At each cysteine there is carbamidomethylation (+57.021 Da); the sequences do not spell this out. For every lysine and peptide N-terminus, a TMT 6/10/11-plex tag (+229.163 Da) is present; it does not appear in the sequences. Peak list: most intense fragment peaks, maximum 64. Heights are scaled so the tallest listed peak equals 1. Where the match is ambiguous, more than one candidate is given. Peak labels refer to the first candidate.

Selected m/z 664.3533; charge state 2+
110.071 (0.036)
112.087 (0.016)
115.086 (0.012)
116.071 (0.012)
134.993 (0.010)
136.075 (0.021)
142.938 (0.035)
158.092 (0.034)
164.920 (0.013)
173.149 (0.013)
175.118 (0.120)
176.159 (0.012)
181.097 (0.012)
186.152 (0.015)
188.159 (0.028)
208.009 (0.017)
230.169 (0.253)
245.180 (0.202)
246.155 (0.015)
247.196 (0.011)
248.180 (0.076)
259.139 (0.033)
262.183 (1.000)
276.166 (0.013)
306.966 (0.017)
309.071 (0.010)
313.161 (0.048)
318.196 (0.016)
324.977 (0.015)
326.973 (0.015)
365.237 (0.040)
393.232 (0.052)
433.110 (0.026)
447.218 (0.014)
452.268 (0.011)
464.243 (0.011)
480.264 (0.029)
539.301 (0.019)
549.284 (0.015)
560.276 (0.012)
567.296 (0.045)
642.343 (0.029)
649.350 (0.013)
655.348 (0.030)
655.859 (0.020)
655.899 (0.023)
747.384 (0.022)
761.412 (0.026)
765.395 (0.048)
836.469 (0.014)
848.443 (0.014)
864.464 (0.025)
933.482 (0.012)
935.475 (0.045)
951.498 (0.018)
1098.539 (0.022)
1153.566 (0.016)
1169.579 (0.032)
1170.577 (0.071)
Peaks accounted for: 175.118 (y1 +R), 276.166 (y2 +T), 464.243 (y4 +ST), 761.412 (y7 +PTV), 848.443 (y8 +S), 935.475 (y9 +S), 393.232 (b1 +Y), 480.264 (b2 +S), 567.296 (b3 +S), 765.395 (b5 +PT), 864.464 (b6 +V), 951.498 (b7 +S), 158.092 (y1-NH3), 259.139 (y2-NH3), 447.218 (y4-NH3), 549.284 (b3-H2O), 747.384 (b5-H2O), 933.482 (b7-H2O), 365.237 (a1), 452.268 (a2), 539.301 (a3), 836.469 (a6), 655.348 (precursor-H2O^2), 112.087 (imm(R-NH3)), 136.075 (imm(Y)), 230.169 (tag ion)
Putative peptide: YSSPTVSTTR (99%)
Intensity explained: 34% | Cleavages seen: 8 of 9 | Neutral mass: 1326.692 Da | Residues whose order the peaks leave open: P4-T5

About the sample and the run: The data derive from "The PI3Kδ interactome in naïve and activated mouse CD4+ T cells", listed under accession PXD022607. Taxonomy: Mus musculus. Recorded for this sample: material: CD4+ T cell blasts; extract: streptavidin affinity purification; mixed: p110δ-AviTag vs control pull-down, unstimulated vs TCR-stimulated. enzyme=trypsin. The peptide ions were fragmented by HCD; the mass spectrometer was Q Exactive Plus.